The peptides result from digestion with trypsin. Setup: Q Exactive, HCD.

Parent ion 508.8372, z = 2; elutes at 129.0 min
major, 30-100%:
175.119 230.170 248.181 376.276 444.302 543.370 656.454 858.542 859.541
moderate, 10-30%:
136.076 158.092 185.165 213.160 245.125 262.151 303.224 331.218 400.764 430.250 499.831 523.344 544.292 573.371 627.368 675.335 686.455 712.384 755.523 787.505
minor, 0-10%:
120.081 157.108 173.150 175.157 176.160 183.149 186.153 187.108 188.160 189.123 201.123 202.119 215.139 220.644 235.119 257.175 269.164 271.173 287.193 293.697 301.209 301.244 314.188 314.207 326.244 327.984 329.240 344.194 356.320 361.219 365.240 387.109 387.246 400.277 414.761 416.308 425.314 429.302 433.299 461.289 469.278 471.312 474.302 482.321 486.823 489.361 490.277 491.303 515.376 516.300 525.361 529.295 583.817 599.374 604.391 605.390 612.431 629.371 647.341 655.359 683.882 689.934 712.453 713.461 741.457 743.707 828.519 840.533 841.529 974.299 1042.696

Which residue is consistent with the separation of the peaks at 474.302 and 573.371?
The gap amounts to 99.069; the matching residue is valine (V) at residue mass 99.068.

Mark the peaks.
{"543.370": "b3", "230.170": "cleaved tag", "656.454": "b4", "175.119": "y1", "444.302": "b2", "245.125": "y2-NH3", "331.218": "b1", "158.092": "y1-NH3", "499.831": "parent-H2O(2+)", "686.455": "y6", "755.523": "b5", "262.151": "y2", "573.371": "y5", "185.165": "int. LV-CO", "213.160": "int. LV", "303.224": "a1", "344.194": "y3-NH3", "515.376": "a3", "416.308": "a2", "287.193": "y5(2+)", "361.219": "y3", "474.302": "y4", "326.244": "int. LVL", "425.314": "int. LVLV", "187.108": "int. VS", "157.108": "y1-H2O", "525.361": "b3-H2O"}

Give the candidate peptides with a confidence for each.
[+229.1629]-TLVLVSR
Certainty: 0.99

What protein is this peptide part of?
Myotubularin-related protein 5 (SBF1, O95248), residues 133 to 139.

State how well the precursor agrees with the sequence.
m/z (calc) = 508.8369; error = +0.6 ppm.

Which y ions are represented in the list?
y1, y2, y3, y4, y5 and y6.